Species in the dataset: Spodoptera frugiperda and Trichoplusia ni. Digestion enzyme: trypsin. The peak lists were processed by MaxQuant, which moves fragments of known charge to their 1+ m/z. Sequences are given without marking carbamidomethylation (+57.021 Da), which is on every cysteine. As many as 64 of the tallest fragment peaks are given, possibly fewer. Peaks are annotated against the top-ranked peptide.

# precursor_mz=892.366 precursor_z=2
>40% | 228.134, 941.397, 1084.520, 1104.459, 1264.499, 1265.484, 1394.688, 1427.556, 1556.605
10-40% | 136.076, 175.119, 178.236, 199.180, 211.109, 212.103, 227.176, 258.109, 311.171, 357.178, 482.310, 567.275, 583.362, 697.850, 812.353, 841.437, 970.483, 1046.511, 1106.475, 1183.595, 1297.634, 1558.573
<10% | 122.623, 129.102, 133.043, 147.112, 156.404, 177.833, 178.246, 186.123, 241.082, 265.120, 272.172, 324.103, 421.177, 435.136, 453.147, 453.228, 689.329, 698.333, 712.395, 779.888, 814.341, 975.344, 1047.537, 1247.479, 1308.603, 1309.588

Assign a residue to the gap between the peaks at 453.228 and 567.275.
Gap 114.047: asparagine (N), residue mass 114.043.

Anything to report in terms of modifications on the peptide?
Modifications to report: none.

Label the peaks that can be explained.
175.12 [y1 +R]; 453.23 [y3 +FM]; 567.28 [y4 +N]; 812.35 [y6 +NM]; 941.40 [y7 +E]; 1104.46 [y8 +Y]; 1264.50 [y9 +C]; 1427.56 [y10 +Y]; 1556.61 [y11 +E]; 228.13 [b2 +VQ]; 357.18 [b3 +E]; 1247.48 [y9-NH3]; 211.11 [b2-NH3]; 258.11 [int. QE]; 324.10 [int. YC]; 435.14 [int. EYC-H2O]; 453.15 [int. EYC]; 133.04 [immonium C(cam)]; 136.08 [immonium Y]

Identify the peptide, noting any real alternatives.
1. VQEYCYENMNFMR, probability 99%

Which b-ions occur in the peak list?
b2 and b3.